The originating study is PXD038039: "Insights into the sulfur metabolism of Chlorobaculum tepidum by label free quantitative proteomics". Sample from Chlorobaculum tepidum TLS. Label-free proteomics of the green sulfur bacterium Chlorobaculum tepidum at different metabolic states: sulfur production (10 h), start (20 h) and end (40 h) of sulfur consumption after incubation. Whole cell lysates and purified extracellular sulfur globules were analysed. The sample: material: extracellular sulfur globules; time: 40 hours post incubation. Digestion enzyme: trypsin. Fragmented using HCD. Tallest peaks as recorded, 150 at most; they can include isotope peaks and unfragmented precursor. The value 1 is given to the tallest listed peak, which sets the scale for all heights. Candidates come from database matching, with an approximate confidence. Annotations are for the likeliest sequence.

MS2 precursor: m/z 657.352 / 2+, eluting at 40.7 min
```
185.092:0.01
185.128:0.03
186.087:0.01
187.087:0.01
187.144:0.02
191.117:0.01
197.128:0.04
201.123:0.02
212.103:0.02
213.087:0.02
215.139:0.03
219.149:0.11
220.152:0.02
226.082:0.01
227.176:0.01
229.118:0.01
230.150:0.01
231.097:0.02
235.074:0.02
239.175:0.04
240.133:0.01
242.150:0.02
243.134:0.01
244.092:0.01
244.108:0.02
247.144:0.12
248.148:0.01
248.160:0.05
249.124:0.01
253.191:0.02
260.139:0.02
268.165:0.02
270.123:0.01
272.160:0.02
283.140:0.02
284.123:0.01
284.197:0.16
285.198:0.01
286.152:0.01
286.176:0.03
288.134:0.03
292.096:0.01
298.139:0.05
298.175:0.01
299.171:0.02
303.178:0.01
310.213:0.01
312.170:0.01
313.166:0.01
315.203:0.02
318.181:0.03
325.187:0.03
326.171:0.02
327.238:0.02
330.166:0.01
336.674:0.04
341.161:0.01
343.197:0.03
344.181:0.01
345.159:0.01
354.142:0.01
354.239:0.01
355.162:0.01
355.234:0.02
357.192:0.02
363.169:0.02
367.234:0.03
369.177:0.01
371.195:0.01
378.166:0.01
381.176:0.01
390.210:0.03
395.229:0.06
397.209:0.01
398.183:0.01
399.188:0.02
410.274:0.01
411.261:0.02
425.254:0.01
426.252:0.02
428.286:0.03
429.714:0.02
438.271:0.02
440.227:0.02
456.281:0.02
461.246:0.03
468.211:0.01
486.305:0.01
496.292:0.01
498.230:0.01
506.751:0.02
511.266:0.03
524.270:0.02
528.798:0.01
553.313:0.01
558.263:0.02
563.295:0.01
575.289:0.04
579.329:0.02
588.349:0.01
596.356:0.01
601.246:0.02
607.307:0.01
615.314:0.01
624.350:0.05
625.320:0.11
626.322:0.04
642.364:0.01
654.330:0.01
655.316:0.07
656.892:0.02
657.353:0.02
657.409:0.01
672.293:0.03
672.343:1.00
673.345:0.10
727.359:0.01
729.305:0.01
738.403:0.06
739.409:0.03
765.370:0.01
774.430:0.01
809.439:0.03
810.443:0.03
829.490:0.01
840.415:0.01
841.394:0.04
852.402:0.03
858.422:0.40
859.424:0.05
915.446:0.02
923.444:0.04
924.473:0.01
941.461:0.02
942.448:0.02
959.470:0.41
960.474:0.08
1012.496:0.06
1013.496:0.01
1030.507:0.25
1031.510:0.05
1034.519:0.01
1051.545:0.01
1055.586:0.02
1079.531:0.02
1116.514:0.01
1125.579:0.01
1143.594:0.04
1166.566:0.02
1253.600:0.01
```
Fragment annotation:
303.178: y2+
390.210: y3+
461.246: y4+
575.289: y5+
672.343: y6+
336.674: y6++
858.422: y7+
429.714: y7++
959.470: y8+
1030.507: y9+
1143.594: y10+
284.197: b3+
355.234: b4+
456.281: b5+
642.364: b6+
286.152: y2-NH3+
558.263: y5-NH3+
654.330: y6-H2O+
655.316: y6-NH3+
840.415: y7-H2O+
841.394: y7-NH3+
941.461: y8-H2O+
942.448: y8-NH3+
1012.496: y9-H2O+
506.751: y9-H2O++
1125.579: y10-H2O+
563.295: y10-H2O++
438.271: b5-H2O+
624.350: b6-H2O+
327.238: a4+
428.286: a5+
657.353: parent++
185.128: internal-LA
186.087: internal-NA
212.103: internal-PN
227.176: internal-LL
260.139: internal-TW-CO
268.165: internal-LAT-H2O
270.123: internal-TW-H2O
283.140: internal-PNA
286.176: internal-LAT
288.134: internal-TW
398.183: internal-WPN
498.230: internal-PNASQ
285.198: b3+ iso1
673.345: y6+ iso1
859.424: y7+ iso1
960.474: y8+ iso1
1013.496: y9-H2O+ iso1
1031.510: y9+ iso1
What it could be:
  GLLATWPNASQR (firm, 99%)
Calculated mass: 1312.6888 Da | Matched intensity: 62% | Bond coverage: 9 of 11 | Protein: Glutamate synthase [NADPH] large chain (gltB, Q8KFC6) | Location: 1480-1491 | Precursor neutral mass: 1312.689 Da | Order not fixed by the main ion series: G1-L2, Q11-R12
Probably mixed in: GVTPEQIAQTLR [z=2] - y5+ 588.349, y7+ 829.490, b9+ 924.473, y9+ 1055.586